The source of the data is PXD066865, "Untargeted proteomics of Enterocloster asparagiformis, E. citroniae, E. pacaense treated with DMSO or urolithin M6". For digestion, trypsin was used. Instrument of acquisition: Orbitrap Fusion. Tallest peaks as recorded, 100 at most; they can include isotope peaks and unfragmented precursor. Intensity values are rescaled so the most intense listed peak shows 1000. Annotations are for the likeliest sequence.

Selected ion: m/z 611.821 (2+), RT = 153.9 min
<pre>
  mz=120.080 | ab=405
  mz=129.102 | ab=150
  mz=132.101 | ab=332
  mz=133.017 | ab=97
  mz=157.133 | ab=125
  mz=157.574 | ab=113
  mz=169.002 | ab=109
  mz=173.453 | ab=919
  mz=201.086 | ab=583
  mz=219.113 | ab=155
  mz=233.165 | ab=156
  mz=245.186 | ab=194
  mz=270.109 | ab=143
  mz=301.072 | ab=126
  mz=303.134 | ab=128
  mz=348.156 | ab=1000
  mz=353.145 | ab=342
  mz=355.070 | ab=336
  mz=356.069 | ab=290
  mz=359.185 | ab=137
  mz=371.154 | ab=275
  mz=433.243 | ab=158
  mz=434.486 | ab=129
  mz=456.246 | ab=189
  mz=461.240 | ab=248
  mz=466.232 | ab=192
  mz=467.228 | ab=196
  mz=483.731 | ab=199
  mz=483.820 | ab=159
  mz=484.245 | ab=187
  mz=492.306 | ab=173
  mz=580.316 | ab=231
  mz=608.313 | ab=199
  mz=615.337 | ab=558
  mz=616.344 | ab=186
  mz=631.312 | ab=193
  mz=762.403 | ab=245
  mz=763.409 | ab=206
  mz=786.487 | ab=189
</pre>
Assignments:
132.101 y1 +I
245.186 y2 +I
615.337 y6
762.403 y7 +F
201.086 b2 +AE
348.156 b3 +F
461.240 b4 +I
608.313 b5 +F
433.243 a4
580.316 a5
270.109 int. PDG
371.154 int. PDGT
120.080 imm F
616.344 y6 13C
763.409 y7 13C
Proposed peptides:
* AEFIFPDGTII (very high, 99%)
PTMs: none; Elemental formula: C59H87N11O17; Theoretical neutral mass: 1221.6281 Da; Share of listed intensity explained: 50%; Cleavages seen: 6 of 10; Taxon: Enterocloster citroniae; Observed mass: 1221.627 Da; Residues whose order the peaks leave open: A1-E2, P6-T9